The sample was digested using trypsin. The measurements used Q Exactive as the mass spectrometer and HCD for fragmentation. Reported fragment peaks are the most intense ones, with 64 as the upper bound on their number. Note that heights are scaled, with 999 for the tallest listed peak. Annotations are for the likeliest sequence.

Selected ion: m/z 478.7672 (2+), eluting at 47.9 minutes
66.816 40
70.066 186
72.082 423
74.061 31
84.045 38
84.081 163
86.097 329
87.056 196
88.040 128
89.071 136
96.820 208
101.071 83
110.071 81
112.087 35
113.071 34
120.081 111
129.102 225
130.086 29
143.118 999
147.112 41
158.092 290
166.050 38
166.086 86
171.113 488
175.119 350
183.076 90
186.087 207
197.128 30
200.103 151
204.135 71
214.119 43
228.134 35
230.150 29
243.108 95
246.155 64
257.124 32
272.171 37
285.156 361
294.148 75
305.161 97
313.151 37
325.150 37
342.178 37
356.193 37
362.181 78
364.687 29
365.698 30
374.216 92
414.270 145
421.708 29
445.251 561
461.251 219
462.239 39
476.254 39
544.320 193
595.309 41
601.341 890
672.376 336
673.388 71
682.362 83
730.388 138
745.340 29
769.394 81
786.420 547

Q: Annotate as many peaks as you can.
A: y1 +R 175.119, y2 +A 246.155, y3 +Q 374.216, y4 +A 445.251, y5 +V 544.320, y6 +G 601.341, y7 +A 672.376, y8 +N 786.420, b2 +AV 171.113, b3 +N 285.156, b4 +A 356.193, y1-NH3 158.092, y8-NH3 769.394, a2 143.118, internal NA 186.087, internal AQ 200.103, internal VN 214.119, internal AGV 228.134, internal NAG 243.108, internal VNAG 342.178, Imm-V 72.082, Imm-Q-NH3 84.045, Imm-N 87.056, Imm-Q 101.071, Imm-R-NH3 112.087

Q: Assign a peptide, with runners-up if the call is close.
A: AVNAGVAQAR 99%

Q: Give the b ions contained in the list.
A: b2, b3 and b4.

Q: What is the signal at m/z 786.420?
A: The ion y8 accounts for m/z 786.420: the last 8 residues (NAGVAQAR), charge 1+.